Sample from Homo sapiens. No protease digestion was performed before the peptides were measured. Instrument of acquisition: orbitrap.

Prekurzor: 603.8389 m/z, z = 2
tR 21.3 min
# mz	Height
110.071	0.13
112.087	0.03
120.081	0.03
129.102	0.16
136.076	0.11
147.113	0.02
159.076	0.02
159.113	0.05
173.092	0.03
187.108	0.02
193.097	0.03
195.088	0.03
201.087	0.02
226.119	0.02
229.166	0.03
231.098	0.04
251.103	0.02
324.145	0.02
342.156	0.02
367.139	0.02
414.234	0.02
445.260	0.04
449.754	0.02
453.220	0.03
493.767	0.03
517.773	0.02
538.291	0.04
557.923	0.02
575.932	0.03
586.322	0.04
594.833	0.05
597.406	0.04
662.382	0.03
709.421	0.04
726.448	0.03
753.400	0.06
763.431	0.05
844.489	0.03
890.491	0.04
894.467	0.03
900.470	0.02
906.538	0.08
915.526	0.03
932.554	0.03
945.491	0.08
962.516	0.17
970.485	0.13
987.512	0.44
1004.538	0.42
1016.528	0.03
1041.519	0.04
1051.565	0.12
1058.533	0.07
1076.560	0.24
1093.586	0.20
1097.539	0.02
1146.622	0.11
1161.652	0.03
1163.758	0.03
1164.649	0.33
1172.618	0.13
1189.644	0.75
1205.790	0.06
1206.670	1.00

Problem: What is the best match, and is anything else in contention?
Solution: RRRKEYDAL
Probability: 99%

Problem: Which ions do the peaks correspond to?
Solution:
Imm-R-NH3: 112.087
Imm-Y: 136.076
b6++: 445.260
b7-H2O++: 493.767
b8++: 538.291
prec-H2O++: 594.833
b4: 597.406
b5-NH3: 709.421
b5: 726.448
y7: 894.467
b7-NH3: 987.512
b7: 1004.538
prec: 1206.670

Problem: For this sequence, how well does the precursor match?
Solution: The theoretical value, m/z 603.8387, yields a relative error of +0.3 ppm.

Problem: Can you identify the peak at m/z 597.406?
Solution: The m/z 597.406 peak is b4, meaning the first 4 residues (RRRK), charge 1+.